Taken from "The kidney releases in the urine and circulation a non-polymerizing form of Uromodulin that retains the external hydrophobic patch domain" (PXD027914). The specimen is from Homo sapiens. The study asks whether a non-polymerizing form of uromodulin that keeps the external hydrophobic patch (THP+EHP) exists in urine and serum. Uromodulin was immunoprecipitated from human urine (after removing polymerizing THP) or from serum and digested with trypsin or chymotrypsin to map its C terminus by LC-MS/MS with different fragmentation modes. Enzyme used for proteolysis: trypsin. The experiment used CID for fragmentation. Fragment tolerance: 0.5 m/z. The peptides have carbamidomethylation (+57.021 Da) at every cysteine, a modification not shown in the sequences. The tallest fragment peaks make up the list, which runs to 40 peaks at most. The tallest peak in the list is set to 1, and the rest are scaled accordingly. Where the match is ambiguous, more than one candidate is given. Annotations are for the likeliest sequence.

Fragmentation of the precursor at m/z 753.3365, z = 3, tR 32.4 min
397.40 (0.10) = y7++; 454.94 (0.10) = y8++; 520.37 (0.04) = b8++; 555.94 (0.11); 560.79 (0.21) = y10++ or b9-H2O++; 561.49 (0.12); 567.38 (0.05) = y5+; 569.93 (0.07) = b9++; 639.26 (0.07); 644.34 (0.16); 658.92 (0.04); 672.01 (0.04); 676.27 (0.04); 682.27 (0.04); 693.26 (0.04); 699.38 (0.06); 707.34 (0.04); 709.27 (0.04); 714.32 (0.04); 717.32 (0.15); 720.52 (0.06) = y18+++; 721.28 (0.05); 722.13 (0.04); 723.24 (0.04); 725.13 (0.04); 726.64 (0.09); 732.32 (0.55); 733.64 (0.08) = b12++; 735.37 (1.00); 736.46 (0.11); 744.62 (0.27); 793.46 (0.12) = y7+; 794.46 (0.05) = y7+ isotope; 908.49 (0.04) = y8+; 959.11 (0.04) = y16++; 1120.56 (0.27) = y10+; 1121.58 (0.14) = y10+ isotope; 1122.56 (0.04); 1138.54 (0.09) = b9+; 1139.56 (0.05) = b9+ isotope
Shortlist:
* VNQDM[Oxidation]CM[Oxidation]KVPDDPEHLAAR	probable, 90%
PTMs: oxidation on M5 and oxidation on M7
Formula: C91H148N28O33S3
Mass error: -2.2 ppm
Matched intensity: 32%
Backbone bonds with an ion: 7 of 18
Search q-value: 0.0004
Organism: Homo sapiens
Neutral mass: 2256.988 Da
Order not shown by the fragments: N2-Q3, D4-K8, P10-D11, P13-E14, H15-R19